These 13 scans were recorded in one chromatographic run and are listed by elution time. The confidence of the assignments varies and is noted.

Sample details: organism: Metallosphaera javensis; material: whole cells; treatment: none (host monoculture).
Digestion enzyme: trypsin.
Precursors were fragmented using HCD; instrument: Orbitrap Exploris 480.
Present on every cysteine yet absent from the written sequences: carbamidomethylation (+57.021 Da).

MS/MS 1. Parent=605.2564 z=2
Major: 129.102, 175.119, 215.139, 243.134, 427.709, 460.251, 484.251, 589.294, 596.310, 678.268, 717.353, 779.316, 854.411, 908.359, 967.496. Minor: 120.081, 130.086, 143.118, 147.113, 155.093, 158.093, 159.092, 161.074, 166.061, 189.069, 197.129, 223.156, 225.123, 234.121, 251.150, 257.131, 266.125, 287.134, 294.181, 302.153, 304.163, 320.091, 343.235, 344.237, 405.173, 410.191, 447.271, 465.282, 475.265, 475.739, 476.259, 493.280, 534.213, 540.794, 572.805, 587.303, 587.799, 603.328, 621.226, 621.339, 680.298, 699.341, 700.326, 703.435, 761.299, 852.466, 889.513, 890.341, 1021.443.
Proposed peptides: {"GMLETGSERDD": 0.99}
Formula: C46H76N14O22S
Measured neutral mass: 1208.498 Da
Peak annotations: 161.074 is a2, 189.069 is b2, 302.153 is b3, 405.173 is y3, 534.213 is y4, 678.268 is y6, 761.299 is y7-H2O, 779.316 is y7, 890.341 is y8-H2O, 908.359 is y8, 1021.443 is y9

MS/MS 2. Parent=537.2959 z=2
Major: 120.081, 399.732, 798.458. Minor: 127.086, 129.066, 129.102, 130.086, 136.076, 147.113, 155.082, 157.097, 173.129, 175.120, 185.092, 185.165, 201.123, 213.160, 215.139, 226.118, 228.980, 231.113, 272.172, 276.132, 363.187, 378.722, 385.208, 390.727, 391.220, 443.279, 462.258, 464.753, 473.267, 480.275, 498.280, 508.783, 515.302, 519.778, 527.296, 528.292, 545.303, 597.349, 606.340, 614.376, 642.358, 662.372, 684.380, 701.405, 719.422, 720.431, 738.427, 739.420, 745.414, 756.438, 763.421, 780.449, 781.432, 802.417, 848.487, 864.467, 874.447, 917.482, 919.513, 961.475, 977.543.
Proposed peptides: {"GAFPSVSRPR": 0.99}
Formula: C47H76N16O13
Measured neutral mass: 1072.577 Da
Peak annotations: 120.081 is imm(F), 129.066 is b2, 157.097 is internal PS-CO, 175.120 is y1, 185.092 is internal PS, 272.172 is y2, 276.132 is b3, 390.727 is y7-H2O++, 391.220 is y7-NH3++, 399.732 is y7++, 464.753 is y8-NH3++, 473.267 is y8++, 498.280 is y4-NH3, 508.783 is y9++, 515.302 is y4, 527.296 is internal PSVSR, 528.292 is parent-H2O++, 597.349 is y5-NH3, 614.376 is y5, 684.380 is y6-NH3, 701.405 is y6, 780.449 is y7-H2O, 781.432 is y7-NH3, 798.458 is y7, 802.417 is b8

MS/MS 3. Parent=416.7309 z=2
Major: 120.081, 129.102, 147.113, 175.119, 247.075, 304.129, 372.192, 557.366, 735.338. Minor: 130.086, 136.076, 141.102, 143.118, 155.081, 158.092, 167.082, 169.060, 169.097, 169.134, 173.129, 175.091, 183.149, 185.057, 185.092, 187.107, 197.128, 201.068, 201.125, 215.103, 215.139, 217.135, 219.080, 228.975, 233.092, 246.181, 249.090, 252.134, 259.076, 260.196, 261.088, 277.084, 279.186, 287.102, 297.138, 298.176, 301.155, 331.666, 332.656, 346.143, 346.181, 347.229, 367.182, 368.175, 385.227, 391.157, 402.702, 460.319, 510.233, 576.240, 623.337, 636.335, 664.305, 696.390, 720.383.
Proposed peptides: {"PVFQDVK": 0.35, "other": 0.65}
Measured neutral mass: 831.447 Da
Peak annotations: 120.081 is imm(F), 129.102 is y1-H2O, 130.086 is y1-NH3, 147.113 is y1, 169.134 is a2, 197.128 is b2, 246.181 is y2, 636.335 is y5

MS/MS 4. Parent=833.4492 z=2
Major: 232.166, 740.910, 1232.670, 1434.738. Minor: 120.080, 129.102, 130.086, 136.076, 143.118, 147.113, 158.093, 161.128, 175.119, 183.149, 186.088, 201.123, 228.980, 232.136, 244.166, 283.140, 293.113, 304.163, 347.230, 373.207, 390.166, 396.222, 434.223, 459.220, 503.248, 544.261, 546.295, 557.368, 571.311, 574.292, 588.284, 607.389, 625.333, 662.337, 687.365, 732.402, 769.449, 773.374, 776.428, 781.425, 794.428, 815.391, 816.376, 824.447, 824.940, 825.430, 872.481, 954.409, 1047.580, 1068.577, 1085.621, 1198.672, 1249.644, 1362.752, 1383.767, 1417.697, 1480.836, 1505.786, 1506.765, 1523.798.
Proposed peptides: unassigned
Measured neutral mass: 1664.884 Da

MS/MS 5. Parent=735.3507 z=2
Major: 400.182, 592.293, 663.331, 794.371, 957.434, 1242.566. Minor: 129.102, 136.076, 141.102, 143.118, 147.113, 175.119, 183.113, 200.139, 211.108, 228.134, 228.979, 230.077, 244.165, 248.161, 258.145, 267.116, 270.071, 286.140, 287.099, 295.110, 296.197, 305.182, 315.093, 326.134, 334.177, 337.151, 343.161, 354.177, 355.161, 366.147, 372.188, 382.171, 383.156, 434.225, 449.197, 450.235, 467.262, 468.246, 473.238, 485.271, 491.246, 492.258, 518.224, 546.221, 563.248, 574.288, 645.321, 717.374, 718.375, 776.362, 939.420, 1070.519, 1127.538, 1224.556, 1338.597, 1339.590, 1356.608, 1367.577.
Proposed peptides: {"INDGIFM[+31.9898]AVGEGSK": 0.35, "other": 0.65}
Measured neutral mass: 1468.687 Da
Peak annotations: 129.102 is y1-H2O, 147.113 is y1, 200.139 is a2, 211.108 is b2-NH3, 228.134 is b2, 230.077 is internal ND, 286.140 is internal DGI, 287.099 is internal NDG, 326.134 is b3-NH3, 343.161 is b3, 372.188 is a4, 382.171 is b4-H2O, 383.156 is b4-NH3, 400.182 is b4, 939.420 is y9-H2O, 957.434 is y9, 1070.519 is y10, 1127.538 is y11, 1224.556 is y12-H2O, 1242.566 is y12, 1338.597 is y13-H2O, 1339.590 is y13-NH3, 1356.608 is y13

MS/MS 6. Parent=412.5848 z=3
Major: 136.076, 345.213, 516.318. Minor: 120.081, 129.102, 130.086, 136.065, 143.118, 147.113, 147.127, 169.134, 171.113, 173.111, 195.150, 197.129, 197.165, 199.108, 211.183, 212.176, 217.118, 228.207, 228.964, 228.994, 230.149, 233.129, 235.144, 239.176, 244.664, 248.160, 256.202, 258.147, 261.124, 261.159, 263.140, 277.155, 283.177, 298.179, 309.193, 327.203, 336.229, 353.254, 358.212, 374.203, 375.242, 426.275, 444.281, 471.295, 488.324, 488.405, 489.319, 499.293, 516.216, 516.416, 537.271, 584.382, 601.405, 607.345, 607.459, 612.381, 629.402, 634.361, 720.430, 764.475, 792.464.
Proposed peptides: {"K[+14.0157]IPYIYVPTK": 0.90}
Formula: C62H98N12O14
Measured neutral mass: 1234.733 Da
Peak annotations: 129.102 is y1-H2O, 130.086 is y1-NH3, 136.076 is imm(Y), 147.113 is y1, 169.134 is internal VP-CO, 171.113 is internal PT-CO, 173.111 is y3++, 197.129 is internal VP, 199.108 is internal PT, 228.207 is a2, 230.149 is y2-H2O, 233.129 is internal PY-CO, 235.144 is internal YV-CO, 239.176 is b2-NH3, 248.160 is y2, 256.202 is b2, 261.124 is internal PY, 263.140 is internal YV, 277.155 is internal YI, 327.203 is y3-H2O, 336.229 is b3-NH3, 345.213 is y3, 353.254 is b3, 426.275 is y4-H2O, 444.281 is y4, 488.324 is a4, 499.293 is b4-NH3, 516.318 is b4, 537.271 is internal PYIY, 601.405 is a5, 607.345 is y5, 612.381 is b5-NH3, 629.402 is b5, 720.430 is y6, 764.475 is a6, 792.464 is b6

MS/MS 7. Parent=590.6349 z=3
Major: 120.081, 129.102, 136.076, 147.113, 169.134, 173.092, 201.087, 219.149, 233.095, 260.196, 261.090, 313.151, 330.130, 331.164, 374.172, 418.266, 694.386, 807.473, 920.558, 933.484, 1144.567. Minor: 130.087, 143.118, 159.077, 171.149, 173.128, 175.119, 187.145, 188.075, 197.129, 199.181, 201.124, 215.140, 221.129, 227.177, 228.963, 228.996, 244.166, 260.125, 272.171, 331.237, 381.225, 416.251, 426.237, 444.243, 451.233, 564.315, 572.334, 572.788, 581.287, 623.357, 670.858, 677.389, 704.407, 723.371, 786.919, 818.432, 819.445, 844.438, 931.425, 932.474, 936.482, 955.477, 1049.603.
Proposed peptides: {"AEEVPVSNVEEWKPR picked at isotope +1": 0.85, "other": 0.15}
Formula: C78H121N21O26
Measured neutral mass: 1768.883 Da (M+1 peak)
Peak annotations: 173.092 is a2, 175.119 is y1, 201.087 is b2, 272.171 is y2, 330.130 is b3, 572.788 is y9++, 670.858 is y11++, 844.438 is y6, 1144.567 is y9

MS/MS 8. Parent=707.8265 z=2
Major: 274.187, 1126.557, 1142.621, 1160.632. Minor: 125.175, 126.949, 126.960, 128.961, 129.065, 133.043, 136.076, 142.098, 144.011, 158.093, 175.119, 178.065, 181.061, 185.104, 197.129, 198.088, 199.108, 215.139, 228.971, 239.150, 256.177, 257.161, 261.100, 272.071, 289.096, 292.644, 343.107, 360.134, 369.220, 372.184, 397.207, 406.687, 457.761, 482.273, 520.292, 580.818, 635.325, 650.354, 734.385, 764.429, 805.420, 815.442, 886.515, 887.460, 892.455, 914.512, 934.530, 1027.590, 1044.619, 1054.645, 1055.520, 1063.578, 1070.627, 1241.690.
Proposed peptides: none found
Measured neutral mass: 1413.638 Da

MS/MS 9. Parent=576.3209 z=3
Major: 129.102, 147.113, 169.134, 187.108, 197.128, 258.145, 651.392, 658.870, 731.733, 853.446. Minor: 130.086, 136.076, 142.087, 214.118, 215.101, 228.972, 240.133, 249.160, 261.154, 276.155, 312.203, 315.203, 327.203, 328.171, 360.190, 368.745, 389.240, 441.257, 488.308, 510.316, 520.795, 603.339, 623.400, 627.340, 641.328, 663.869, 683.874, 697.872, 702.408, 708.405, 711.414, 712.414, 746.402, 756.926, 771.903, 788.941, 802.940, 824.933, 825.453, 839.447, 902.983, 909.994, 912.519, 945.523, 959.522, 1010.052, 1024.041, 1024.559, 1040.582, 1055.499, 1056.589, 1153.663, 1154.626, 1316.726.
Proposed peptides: {"DVPVYLGQDRPILNK": 0.99}
Formula: C78H127N21O23
Measured neutral mass: 1725.941 Da
Peak annotations: 129.102 is y1-H2O, 130.086 is y1-NH3, 136.076 is imm(Y), 147.113 is y1, 187.108 is a2, 215.101 is b2, 261.154 is y2, 360.190 is internal PVY, 520.795 is y9++, 658.870 is y11++, 708.405 is y12++, 756.926 is y13++, 1040.582 is y9, 1153.663 is y10, 1316.726 is y11

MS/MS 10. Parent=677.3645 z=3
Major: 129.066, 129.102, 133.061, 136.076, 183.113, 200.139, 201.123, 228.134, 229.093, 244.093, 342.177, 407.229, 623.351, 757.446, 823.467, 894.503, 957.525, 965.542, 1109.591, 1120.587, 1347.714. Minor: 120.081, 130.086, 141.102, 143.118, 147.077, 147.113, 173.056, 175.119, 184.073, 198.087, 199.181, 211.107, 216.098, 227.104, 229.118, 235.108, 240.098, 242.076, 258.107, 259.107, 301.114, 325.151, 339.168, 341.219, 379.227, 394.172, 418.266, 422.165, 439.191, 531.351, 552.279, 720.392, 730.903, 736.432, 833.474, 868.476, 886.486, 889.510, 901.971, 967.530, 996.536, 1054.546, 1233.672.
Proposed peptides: {"EVNNLINIYAEPELK[+14.0157]EK": 0.65, "EVNNLINIYAEPELKE[+14.0157]K": 0.20}
Too few site-determining ions to place the modification firmly.
Measured neutral mass: 2029.072 Da
Peak annotations, assuming the first: 129.102 is y1-H2O, 130.086 is y1-NH3, 136.076 is imm(Y), 147.113 is y1, 201.123 is a2, 211.107 is b2-H2O, 229.118 is b2, 325.151 is b3-H2O, 341.219 is internal NLI, 342.177 is internal NNL, 379.227 is y6++, 418.266 is y3, 439.191 is b4-H2O, 531.351 is y4, 552.279 is b5-H2O, 730.903 is y12++, 757.446 is y6, 868.476 is y7-H2O, 886.486 is y7, 957.525 is y8, 1120.587 is y9, 1233.672 is y10, 1347.714 is y11

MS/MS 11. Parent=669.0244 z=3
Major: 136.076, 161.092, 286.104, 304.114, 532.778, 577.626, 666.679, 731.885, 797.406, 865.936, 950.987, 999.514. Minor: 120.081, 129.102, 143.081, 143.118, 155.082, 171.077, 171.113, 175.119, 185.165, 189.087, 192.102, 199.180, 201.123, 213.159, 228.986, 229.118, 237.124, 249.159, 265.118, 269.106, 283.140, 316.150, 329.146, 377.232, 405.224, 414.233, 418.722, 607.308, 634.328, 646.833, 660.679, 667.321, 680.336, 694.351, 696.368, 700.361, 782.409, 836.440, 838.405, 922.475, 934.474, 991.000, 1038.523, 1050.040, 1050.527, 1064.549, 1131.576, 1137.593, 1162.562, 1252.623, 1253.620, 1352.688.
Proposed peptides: {"LGDGVVLVDVSIGSEFKDK[+27.9949]": 0.25, "LGDGVVLVDVSIGSEFK[+27.9949]DK": 0.10, "other": 0.65}
Too few site-determining ions to place the modification firmly.
Measured neutral mass: 2004.051 Da
Peak annotations, assuming the first: 120.081 is imm(F), 143.118 is a2, 171.113 is b2, 694.351 is y5, 838.405 is y7, 1038.523 is y9, 1137.593 is y10, 1252.623 is y11, 1253.620 is y11 isotope

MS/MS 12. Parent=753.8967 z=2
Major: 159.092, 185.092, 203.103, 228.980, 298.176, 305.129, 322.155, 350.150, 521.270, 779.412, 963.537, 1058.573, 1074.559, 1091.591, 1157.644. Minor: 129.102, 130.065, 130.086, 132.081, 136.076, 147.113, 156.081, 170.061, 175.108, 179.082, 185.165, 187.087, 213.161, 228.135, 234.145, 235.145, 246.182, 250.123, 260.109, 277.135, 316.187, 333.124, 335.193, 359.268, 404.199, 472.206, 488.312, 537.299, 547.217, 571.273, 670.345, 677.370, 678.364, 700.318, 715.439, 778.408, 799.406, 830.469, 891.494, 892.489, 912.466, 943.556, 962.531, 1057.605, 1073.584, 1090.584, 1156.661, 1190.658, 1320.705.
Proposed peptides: {"WYVDLDNIQ[+0.9840]IVK": 0.95}
Formula: C71H107N15O21
Measured neutral mass: 1505.779 Da
Peak annotations: 129.102 is y1-H2O, 130.086 is y1-NH3, 136.076 is imm(Y), 147.113 is y1, 159.092 is imm(W), 246.182 is y2, 322.155 is a2, 350.150 is b2, 359.268 is y3, 472.206 is internal DNIQ[+0.9840], 488.312 is y4, 521.270 is y9-NH3++, 715.439 is y6, 830.469 is y7, 943.556 is y8, 1058.573 is y9, 1157.644 is y10, 1320.705 is y11

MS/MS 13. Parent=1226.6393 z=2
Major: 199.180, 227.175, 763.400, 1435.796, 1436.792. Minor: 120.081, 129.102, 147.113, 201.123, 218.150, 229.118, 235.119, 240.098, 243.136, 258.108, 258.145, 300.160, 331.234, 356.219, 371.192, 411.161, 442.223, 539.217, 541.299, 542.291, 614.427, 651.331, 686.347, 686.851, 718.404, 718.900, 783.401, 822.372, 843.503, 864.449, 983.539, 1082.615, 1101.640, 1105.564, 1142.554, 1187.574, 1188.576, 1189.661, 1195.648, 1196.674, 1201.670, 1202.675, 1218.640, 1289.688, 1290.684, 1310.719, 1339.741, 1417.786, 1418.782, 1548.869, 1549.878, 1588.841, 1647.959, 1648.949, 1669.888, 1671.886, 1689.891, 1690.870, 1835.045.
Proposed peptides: {"D[+14.0157]LSLE[+14.0157]LGREVLGFMTPSGFVEK": 0.10, "D[+14.0157]LSLELGRE[+14.0157]VLGFMTPSGFVEK": 0.10, "D[+14.0157]LSLELGR[+14.0157]EVLGFMTPSGFVEK": 0.10, "other": 0.70}
Too few site-determining ions to place the modification firmly.
Measured neutral mass: 2451.264 Da
Peak annotations, assuming the first: 120.081 is imm(F), 129.102 is y1-H2O, 147.113 is y1, 243.136 is b2, 258.145 is y2-H2O, 763.400 is y7, 864.449 is y8, 1142.554 is y10, 1588.841 is b14, 1671.886 is b15-H2O, 1689.891 is b15